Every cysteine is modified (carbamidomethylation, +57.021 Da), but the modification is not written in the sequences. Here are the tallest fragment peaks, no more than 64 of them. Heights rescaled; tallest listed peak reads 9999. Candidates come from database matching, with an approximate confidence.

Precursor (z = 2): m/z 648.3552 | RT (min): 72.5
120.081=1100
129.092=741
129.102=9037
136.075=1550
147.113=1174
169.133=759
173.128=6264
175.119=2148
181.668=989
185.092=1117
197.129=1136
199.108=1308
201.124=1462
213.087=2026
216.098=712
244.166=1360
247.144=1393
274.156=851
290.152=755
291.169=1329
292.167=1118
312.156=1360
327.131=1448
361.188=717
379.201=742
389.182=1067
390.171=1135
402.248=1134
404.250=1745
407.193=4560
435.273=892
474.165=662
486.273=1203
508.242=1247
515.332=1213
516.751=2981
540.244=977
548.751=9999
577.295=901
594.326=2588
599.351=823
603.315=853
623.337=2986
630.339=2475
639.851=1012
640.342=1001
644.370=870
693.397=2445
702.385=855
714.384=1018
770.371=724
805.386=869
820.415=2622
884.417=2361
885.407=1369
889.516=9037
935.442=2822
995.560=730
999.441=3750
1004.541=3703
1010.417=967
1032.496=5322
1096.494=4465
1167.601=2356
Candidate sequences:
#1 KYDPVVW(+3.99)LGSK	90%
PTMs: oxidation to kynurenine on W7
Chemical formula: C61H94N14O17
Monoisotopic mass: 1294.6921 Da
Precursor error: +2.9 ppm
Explained intensity: 39%
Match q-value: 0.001
Protein's organism: Mycobacterium tuberculosis
Assignments: 129.102 y1-H2O; 136.075 immonium Y; 147.113 y1; 274.156 b2-H2O; 291.169 y3; 292.167 b2; 312.156 internal DPV; 361.188 internal W(+3.99)LG; 379.201 a3; 389.182 b3-H2O; 390.171 b3-NH3; 404.250 y4; 407.193 b3; 486.273 internal PVVW(+3.99); 577.295 y5-NH3; 594.326 y5; 603.315 b5; 693.397 y6; 702.385 b6; 889.516 y8; 1004.541 y9; 1167.601 y10

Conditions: Species sampled: Mycobacterium tuberculosis H37Rv. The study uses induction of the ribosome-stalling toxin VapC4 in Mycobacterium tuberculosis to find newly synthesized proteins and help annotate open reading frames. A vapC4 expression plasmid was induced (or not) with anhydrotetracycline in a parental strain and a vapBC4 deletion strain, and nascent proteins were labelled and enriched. Enzyme used for proteolysis: trypsin. Analysis was carried out on Orbitrap Eclipse.